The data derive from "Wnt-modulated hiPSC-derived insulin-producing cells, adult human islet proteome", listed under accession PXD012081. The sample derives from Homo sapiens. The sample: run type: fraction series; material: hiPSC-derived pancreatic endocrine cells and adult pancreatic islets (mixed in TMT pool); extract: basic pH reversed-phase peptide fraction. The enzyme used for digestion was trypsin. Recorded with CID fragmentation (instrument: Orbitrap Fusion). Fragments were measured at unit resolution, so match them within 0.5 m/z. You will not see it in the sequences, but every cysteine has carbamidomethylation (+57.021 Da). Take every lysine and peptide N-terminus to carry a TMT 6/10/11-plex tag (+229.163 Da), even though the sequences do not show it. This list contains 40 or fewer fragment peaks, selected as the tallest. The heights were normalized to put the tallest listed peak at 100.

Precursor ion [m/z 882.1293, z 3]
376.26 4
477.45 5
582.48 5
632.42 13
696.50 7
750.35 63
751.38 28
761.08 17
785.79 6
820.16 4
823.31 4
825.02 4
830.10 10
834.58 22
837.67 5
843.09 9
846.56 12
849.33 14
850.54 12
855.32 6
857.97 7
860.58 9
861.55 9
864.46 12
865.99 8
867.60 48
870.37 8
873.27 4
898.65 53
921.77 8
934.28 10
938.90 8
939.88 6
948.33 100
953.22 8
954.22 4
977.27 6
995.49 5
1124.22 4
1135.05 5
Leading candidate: SSNNPHSPIVEEFQVPYNK
ID confidence: almost certain, 99%
Error: -1.4 ppm | Share of listed intensity explained: 61% | Cleavages seen: 7 of 18 | Protein match: Complement C1s subcomponent (C1S, P09871) | Protein's organism: Homo sapiens | Observed mass: 2643.366 Da
Interpreted peaks:
696.50 → b11++
750.35 → y4
751.38 → y4 isotope
761.08 → b12++
834.58 → b13++
846.56 → y12++
849.33 → y5
898.65 → b14++
938.90 → b15-H2O++
948.33 → b15++
953.22 → b7
954.22 → b7 isotope
977.27 → y6
1135.05 → b18++